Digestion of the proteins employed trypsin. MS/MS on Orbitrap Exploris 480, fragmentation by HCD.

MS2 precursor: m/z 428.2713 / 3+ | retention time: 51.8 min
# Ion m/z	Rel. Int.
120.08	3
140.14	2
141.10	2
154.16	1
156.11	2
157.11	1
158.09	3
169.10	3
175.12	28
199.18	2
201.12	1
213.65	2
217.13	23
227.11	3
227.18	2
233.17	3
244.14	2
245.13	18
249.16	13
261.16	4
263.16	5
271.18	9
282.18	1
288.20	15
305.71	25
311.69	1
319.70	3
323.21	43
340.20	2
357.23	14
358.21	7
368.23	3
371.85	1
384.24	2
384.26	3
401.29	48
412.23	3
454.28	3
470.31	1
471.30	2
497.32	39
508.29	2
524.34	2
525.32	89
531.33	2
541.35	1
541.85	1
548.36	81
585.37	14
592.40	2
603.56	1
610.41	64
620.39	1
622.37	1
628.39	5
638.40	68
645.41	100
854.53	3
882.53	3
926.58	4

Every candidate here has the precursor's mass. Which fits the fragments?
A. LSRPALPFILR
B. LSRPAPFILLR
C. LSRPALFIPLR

The answer is A.

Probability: 99%
Peak assignments:
175.12 y(1)
288.20 y(2)
401.29 y(3)
548.36 y(4)
645.41 y(5)
323.21 y(5)++
926.58 y(8)
541.85 y(9)++
585.37 y(10)++
201.12 b(2)
357.23 b(3)
454.28 b(4)
525.32 b(5)
263.16 b(5)++
638.40 b(6)
319.70 b(6)++
368.23 b(7)++
882.53 b(8)
157.11 y(1)-H2O
158.09 y(1)-NH3
271.18 y(2)-NH3
384.26 y(3)-NH3
531.33 y(4)-NH3
628.39 y(5)-NH3
340.20 b(3)-NH3
508.29 b(5)-NH3
620.39 b(6)-H2O
497.32 a(5)
610.41 a(6)
854.53 a(8)
141.10 internal-PA-CO
169.10 internal-PA
199.18 internal-IL-CO
217.13 internal-PF-CO
227.18 internal-IL
233.17 internal-FI-CO
244.14 internal-SR
245.13 internal-PF
261.16 internal-FI
282.18 internal-PAL
358.21 internal-LPF
412.23 internal-SRPA
471.30 internal-LPFI
120.08 imm. F